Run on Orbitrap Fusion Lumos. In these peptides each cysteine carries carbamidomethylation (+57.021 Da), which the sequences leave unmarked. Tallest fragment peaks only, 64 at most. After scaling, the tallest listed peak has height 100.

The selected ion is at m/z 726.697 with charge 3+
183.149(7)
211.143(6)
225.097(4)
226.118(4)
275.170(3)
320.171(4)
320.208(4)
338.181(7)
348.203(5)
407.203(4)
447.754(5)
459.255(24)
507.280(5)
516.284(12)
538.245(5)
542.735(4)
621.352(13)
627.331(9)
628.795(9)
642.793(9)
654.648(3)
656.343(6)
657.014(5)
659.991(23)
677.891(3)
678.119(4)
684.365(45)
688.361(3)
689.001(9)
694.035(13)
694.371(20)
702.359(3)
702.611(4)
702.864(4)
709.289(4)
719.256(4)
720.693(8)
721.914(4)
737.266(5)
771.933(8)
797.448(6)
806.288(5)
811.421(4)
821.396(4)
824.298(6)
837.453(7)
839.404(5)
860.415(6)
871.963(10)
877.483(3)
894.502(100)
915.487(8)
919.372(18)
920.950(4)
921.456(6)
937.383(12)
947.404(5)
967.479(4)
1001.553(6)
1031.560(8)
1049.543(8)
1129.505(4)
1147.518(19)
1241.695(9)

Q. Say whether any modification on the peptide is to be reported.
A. Yes, report phosphorylation on S4.

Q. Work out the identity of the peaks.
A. {"y2": 275.170, "y4": 459.255, "y6": 684.365, "y7": 797.448, "y8": 894.502, "y8^2+": 447.754, "y9": 1031.560, "y9^2+": 516.284, "y11": 1241.695, "y11^2+": 621.352, "y12^2+": 677.891, "y14^2+": 771.933, "y15^2+": 837.453, "y16^2+": 920.950, "y17^3+": 659.991, "y18^3+": 689.001, "b3": 338.181, "b6": 737.266, "b7": 824.298, "b8": 937.383, "b10": 1147.518, "b11^2+": 642.793, "b15^2+": 860.415, "y8-NH3": 877.483, "y9-H2O^2+": 507.280, "y16-H3PO4^2+": 871.963, "b3-H2O": 320.171, "b4-H3PO4": 407.203, "b5-H3PO4": 538.245, "b6-H2O": 719.256, "b7-H2O": 806.288, "b8-H3PO4": 839.404, "b8-H2O": 919.372, "b10-H3PO4": 1049.543, "b10-H2O": 1129.505, "b15-H3PO4^2+": 811.421, "precursor-H3PO4^3+": 694.035, "precursor-H2O^3+": 720.693, "internal LP-CO": 183.149, "internal LP": 211.143, "internal SH": 225.097, "internal PQ": 226.118, "internal PLH": 348.203, "precursor-H3PO4^3+ iso1": 694.371, "y16^2+ iso1": 921.456}

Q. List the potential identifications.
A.
1. ISHS(ph)MTSLPLHPLPQPSQK [95%]